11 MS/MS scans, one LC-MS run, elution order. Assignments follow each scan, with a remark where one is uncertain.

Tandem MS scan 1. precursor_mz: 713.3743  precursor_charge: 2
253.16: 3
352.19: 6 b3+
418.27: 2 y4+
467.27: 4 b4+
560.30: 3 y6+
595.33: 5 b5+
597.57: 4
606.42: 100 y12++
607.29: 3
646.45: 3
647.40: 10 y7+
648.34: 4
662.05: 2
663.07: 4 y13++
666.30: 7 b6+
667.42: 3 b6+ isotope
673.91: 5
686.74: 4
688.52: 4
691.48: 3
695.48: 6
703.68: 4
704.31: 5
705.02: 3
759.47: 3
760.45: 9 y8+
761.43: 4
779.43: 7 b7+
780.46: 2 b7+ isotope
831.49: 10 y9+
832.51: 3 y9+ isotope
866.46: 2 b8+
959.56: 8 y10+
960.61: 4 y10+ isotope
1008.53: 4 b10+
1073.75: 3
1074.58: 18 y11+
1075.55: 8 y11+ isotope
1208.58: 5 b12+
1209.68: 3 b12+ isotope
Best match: TLHDQALSAAAQ[Deamidated]AK
Certainty: highly likely, 95%

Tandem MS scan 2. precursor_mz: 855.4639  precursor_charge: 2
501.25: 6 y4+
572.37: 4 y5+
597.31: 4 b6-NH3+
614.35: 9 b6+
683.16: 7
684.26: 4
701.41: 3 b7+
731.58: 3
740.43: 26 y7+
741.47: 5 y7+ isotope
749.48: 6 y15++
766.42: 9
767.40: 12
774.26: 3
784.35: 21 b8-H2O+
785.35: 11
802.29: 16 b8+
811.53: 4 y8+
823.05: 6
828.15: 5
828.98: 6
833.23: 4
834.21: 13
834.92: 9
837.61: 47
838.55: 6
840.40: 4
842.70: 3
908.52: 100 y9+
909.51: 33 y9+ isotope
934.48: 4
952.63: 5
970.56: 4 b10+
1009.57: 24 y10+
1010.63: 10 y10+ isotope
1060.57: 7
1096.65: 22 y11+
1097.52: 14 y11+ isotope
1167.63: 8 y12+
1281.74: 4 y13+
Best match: IVDTNASTPAPAANLVR
Certainty: almost certain, 99%

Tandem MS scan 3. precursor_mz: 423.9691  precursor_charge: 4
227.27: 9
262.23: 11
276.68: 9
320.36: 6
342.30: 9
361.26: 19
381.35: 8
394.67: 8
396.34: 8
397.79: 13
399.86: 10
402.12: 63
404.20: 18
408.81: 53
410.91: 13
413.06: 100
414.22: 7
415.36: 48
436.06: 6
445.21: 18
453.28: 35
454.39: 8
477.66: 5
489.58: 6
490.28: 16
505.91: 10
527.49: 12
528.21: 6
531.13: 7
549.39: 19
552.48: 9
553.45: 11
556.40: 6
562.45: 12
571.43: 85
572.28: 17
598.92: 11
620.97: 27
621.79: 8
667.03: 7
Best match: no reliable match

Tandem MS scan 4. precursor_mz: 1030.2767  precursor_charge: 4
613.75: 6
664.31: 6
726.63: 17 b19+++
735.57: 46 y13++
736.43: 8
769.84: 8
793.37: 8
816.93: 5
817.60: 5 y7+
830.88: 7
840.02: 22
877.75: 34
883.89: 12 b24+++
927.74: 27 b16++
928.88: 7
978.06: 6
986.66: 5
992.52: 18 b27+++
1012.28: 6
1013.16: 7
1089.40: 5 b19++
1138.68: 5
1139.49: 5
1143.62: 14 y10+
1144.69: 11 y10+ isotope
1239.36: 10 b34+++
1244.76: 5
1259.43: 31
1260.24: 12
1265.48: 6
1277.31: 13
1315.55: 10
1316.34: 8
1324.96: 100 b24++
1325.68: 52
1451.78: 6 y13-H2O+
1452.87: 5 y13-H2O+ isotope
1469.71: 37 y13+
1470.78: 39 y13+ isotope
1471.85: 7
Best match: NKIEPQAPVDKDLYELPPEEAASIPQTPTQLSDVIDR picked at isotope +1
Certainty: less likely, 30%
Competing matches: N[Deamidated]KIEPQAPVDKDLYELPPEEAASIPQTPTQLSDVIDR, less likely, 20%; NKIEPQ[Deamidated]APVDKDLYELPPEEAASIPQTPTQLSDVIDR, less likely, 20%; NKIEPQAPVDKDLYELPPEEAASIPQ[Deamidated]TPTQLSDVIDR, less likely, 5%

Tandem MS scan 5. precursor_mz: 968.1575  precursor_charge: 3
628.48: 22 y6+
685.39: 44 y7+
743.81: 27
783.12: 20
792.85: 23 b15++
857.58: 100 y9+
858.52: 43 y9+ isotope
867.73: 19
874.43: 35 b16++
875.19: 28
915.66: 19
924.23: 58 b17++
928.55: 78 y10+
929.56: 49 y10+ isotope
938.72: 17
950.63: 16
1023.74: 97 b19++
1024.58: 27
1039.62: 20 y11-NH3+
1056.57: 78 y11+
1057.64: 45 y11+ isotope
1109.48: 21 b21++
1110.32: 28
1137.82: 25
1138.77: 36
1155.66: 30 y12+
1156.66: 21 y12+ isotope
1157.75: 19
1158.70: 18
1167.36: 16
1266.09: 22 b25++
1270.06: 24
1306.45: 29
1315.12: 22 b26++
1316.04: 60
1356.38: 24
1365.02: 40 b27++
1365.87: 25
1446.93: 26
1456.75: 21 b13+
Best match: KDPIFDEAQIDAIGAYVQAN[Deamidated]GGGPTVVR
Certainty: highly likely, 85%

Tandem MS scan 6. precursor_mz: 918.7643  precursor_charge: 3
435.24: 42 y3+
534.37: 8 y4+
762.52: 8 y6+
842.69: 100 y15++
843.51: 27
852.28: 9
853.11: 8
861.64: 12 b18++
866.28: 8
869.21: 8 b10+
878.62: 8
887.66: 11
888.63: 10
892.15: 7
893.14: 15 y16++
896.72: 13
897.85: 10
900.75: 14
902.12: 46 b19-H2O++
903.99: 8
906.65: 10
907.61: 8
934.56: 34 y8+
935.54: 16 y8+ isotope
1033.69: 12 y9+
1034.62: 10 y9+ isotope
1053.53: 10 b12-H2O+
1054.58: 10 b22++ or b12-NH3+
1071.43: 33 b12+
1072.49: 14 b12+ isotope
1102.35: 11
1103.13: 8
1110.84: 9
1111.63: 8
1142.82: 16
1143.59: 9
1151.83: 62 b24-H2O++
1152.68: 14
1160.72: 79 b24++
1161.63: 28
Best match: GSGDSHN[Deamidated]GGVTTPPLDDLVGDDLVPYR
Certainty: more likely than not, 75%

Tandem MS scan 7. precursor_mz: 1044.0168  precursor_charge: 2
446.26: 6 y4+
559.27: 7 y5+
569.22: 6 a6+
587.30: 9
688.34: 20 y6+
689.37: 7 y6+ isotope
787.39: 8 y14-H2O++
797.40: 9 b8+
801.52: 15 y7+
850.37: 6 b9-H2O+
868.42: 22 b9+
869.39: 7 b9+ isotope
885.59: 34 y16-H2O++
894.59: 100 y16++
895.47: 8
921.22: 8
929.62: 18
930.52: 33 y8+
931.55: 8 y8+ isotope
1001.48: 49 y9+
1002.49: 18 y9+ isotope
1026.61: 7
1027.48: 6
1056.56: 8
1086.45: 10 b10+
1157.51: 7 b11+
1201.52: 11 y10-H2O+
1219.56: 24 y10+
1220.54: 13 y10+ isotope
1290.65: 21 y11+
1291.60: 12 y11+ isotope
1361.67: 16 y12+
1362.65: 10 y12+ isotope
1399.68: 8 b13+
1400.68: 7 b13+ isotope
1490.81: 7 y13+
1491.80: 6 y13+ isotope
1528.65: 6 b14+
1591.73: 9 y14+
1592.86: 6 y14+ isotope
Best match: DLAPVTEAAW[Dioxidation]AEIELEAAR
Certainty: highly likely, 90%

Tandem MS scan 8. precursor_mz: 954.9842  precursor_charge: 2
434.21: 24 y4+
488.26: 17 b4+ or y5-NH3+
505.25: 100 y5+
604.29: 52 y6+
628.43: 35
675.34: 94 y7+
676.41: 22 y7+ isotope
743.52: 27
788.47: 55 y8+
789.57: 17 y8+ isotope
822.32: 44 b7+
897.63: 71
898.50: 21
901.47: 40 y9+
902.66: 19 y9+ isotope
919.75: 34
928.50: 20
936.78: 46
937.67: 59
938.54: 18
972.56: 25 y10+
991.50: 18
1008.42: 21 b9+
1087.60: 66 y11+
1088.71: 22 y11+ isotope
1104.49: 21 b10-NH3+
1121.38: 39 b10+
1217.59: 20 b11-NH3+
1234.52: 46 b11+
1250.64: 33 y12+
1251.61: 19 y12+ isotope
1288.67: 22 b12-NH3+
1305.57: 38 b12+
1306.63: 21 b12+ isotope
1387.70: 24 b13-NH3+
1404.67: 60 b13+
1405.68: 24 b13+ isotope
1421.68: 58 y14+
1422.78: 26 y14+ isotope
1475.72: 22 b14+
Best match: [Carbamidomethyl]-TSELGNYDALLAVATTGR
Certainty: about even, 60%
Competing matches: TSE[Carbamidomethyl]LGNYDALLAVATTGR, less likely, 10%
Positional isomers that this scan does not fully resolve.

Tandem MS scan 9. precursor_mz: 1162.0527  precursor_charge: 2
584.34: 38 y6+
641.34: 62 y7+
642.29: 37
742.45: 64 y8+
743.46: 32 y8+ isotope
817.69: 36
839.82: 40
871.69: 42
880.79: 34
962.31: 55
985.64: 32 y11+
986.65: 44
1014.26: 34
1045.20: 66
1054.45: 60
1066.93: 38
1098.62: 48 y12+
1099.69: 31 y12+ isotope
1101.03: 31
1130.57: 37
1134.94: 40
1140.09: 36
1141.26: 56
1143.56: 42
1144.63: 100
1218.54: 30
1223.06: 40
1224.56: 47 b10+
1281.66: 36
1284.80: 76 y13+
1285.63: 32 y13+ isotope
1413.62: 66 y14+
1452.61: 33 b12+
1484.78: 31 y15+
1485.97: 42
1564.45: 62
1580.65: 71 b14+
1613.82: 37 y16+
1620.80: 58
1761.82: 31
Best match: FSPETFEAEWLDGATGPALGAR picked at isotope +1
Certainty: almost certain, 99%

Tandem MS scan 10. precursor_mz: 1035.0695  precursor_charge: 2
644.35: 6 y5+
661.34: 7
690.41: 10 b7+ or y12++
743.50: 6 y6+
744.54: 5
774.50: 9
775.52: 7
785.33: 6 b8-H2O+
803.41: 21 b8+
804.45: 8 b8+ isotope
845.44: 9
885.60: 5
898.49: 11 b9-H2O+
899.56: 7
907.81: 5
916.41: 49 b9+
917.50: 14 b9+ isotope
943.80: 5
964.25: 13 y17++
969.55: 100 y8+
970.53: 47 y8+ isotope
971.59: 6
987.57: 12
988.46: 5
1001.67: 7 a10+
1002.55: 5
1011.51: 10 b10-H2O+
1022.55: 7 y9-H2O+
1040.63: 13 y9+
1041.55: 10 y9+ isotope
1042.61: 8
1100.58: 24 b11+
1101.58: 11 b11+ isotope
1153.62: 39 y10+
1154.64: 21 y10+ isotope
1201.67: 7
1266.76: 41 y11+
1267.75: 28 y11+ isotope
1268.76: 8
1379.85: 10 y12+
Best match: AAIN[Deamidated]GDFILIAPEVQEVIR
Certainty: highly likely, 90%

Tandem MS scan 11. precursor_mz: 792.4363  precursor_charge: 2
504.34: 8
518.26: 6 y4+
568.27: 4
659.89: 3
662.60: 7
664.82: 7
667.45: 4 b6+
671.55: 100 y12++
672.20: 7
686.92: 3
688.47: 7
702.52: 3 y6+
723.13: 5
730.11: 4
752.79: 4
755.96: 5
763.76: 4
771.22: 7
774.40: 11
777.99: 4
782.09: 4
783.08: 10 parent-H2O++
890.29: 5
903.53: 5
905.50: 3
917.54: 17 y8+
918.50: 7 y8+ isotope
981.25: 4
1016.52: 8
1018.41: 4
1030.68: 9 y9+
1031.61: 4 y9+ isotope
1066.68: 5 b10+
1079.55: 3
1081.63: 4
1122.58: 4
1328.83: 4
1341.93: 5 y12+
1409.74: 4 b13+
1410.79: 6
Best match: EIPDVISQALSE[Methyl]LR
Certainty: less likely, 35%

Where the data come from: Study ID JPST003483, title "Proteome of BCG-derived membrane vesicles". This one is from Mycobacterium tuberculosis variant bovis BCG. Peptides were generated by digestion with trypsin. The spectra were recorded on LTQ Orbitrap Velos Pro. MS2 resolution: low (0.5 m/z tolerance).